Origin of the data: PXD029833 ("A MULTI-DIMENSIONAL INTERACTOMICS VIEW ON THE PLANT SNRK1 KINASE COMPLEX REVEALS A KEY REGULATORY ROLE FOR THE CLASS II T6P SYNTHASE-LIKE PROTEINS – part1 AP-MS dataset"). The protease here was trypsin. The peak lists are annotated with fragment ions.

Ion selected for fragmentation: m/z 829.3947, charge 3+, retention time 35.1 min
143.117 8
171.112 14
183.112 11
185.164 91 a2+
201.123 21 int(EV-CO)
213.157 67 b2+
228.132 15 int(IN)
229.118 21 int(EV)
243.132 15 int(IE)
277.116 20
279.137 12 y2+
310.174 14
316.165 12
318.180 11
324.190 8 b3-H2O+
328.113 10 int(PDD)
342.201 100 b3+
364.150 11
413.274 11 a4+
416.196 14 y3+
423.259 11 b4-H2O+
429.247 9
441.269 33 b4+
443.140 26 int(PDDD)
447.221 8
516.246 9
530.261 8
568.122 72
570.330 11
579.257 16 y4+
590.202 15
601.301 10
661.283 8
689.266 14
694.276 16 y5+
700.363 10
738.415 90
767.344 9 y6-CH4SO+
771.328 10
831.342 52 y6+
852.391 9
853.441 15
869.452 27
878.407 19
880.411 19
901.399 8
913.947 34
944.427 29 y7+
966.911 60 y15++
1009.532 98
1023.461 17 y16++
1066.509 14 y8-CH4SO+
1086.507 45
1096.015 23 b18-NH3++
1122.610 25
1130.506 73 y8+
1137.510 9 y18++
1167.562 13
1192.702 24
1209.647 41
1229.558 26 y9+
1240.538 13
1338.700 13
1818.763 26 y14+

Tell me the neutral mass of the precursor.
The calculation (m/z − 1.00728) × 3 returns 2485.162 Da.

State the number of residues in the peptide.
Residues: 20.

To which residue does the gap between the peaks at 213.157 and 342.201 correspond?
Measured gap 129.044 versus residue mass 129.043: a match to glutamate (E).

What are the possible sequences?
VIEVINPDDDFVWIHDYHLM[+15.9949] [high, 99%]

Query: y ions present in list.
y2, y3, y4, y5, y6, y7, y8, y9, y14, y15, y16 and y18.

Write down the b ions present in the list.
b2, b3 and b4.

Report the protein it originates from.
Probable alpha,alpha-trehalose-phosphate synthase [UDP-forming] 7 (TPS7, Q9LMI0), residues 189 to 208.

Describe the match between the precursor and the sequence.
Computed m/z 829.3947, giving -0.1 ppm error.